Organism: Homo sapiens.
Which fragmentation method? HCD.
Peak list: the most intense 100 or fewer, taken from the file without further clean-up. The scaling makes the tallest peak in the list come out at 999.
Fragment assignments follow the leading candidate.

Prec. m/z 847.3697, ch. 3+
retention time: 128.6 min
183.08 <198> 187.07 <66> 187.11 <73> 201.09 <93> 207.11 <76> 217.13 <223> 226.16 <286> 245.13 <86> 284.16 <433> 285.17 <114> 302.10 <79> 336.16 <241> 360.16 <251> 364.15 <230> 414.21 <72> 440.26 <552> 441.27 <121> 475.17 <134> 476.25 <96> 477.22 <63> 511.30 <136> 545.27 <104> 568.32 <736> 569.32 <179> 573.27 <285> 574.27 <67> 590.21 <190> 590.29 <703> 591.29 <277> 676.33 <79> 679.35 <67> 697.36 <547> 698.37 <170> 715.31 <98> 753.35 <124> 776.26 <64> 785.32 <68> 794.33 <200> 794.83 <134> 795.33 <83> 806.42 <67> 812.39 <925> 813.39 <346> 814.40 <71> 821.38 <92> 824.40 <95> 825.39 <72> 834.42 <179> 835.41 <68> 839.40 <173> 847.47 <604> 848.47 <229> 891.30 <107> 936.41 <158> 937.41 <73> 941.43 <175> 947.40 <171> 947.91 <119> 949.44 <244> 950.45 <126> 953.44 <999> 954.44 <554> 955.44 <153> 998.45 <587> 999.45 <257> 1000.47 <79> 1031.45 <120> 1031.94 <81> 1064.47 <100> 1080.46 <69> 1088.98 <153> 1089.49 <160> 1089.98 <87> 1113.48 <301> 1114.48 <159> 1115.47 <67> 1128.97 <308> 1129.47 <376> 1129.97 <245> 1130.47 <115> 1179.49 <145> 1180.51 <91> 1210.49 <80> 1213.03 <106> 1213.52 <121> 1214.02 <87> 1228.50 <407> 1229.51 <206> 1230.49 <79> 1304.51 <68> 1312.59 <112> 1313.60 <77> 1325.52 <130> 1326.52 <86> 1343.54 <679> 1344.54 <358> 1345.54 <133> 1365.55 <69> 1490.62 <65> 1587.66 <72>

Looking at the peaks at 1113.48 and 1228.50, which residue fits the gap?
Gap of 115.02 observed, consistent with residue mass 115.03 for aspartate (D).

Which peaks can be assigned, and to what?
b2-H2O 183.08
internal GE 187.07
y2 187.11
b2 201.09
internal PF-CO 217.13
internal PK 226.16
internal PF 245.13
y3 284.16
internal GAR 285.17
internal DGE 302.10
a3 336.16
internal PFD 360.16
b3 364.15
internal EGAR 414.21
y4 440.26
y4 isotope 441.27
internal YPKS 476.25
b8++ 477.22
y5 511.30
y6 568.32
y6 isotope 569.32
internal PFDDD 590.21
internal PKSYN 590.29
internal PKSYN isotope 591.29
b6 676.33
y7-H2O 679.35
y7 697.36
y7 isotope 698.37
y15++ 794.33
y15++ isotope 794.83
y15++ 2nd isotope 795.33
y8 812.39
y8 isotope 813.39
y8 2nd isotope 814.40
b7-H2O 821.38
b7 839.40
b8-NH3 936.41
b8-NH3 isotope 937.41
y9 941.43
b8 953.44
b8 isotope 954.44
b8 2nd isotope 955.44
y10 998.45
y10 isotope 999.45
y19-H2O++ 1031.45
y19-H2O++ isotope 1031.94
y20-NH3++ 1080.46
y20++ 1088.98
y20++ isotope 1089.49
y20++ 2nd isotope 1089.98
y11 1113.48
y11 isotope 1114.48
b20++ 1128.97
b20++ isotope 1129.47
b20++ 2nd isotope 1129.97
b20++ 3rd isotope 1130.47
y12-H2O 1210.49
b22++ 1213.03
b22++ isotope 1213.52
b22++ 2nd isotope 1214.02
y12 1228.50
y12 isotope 1229.51
b11 1312.59
b11 isotope 1313.60
y13-H2O 1325.52
y13 1343.54
y13 isotope 1344.54
y13 2nd isotope 1345.54
y14 1490.62
y15 1587.66

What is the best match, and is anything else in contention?
(+42.01)-SAYPKSYNPFDDDGEDEGARPAP [99%]

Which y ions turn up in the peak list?
y2, y3, y4, y5, y6, y7, y8, y9, y10, y11, y12, y13, y14, y15 and y20.

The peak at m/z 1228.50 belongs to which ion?
m/z 1228.50 is assigned as y12, that is, the last 12 residues (DDGEDEGARPAP), charge 1+.

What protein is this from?
Synaptosomal-associated protein 29 (SNAP29, O95721), residues 2 to 24.